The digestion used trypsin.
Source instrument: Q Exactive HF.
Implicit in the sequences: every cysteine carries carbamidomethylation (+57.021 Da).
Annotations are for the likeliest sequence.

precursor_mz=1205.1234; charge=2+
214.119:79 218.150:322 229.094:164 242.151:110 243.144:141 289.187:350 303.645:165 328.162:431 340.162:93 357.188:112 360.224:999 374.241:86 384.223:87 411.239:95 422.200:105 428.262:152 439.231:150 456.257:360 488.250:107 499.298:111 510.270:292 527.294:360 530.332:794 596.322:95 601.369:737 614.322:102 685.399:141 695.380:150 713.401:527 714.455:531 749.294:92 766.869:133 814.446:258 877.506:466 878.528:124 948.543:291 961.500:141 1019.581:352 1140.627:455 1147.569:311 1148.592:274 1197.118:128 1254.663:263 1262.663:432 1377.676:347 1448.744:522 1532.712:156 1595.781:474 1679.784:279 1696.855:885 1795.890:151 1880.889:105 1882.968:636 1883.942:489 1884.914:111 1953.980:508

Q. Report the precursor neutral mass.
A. Neutral mass: 2408.232 Da; formula: (m/z − 1.00728) × 2.

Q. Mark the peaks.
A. 218.150 is y2 +AK | 289.187 is y3 +A | 360.224 is y4 +A | 530.332 is y6 +GI | 601.369 is y7 +A | 714.455 is y8 +L | 877.506 is y9 +Y | 948.543 is y10 +A | 1019.581 is y11 +A | 1262.663 is y13 +NE | 1377.676 is y14 +D | 1448.744 is y15 +A | 1595.781 is y16 +F | 1696.855 is y17 +T | 1795.890 is y18 +V | 1882.968 is y19 +S | 1953.980 is y20 +A | 243.144 is b2 +KN | 357.188 is b3 +N | 456.257 is b4 +V | 527.294 is b5 +A | 614.322 is b6 +S | 713.401 is b7 +V | 814.446 is b8 +T | 961.500 is b9 +F | 1147.569 is b11 +AD | 1532.712 is b15 | 766.869 is b15²⁺ | 340.162 is b3-NH3 | 439.231 is b4-NH3 | 510.270 is b5-NH3 | 596.322 is b6-H2O | 695.380 is b7-H2O | 428.262 is a4 | 499.298 is a5 | 685.399 is a7 | 214.119 is internal NV | 229.094 is internal NN | 242.151 is internal LAG | 328.162 is internal NNV

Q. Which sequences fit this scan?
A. KNNVASVTFADNEAAYLAGIAAAK - almost certain, 99%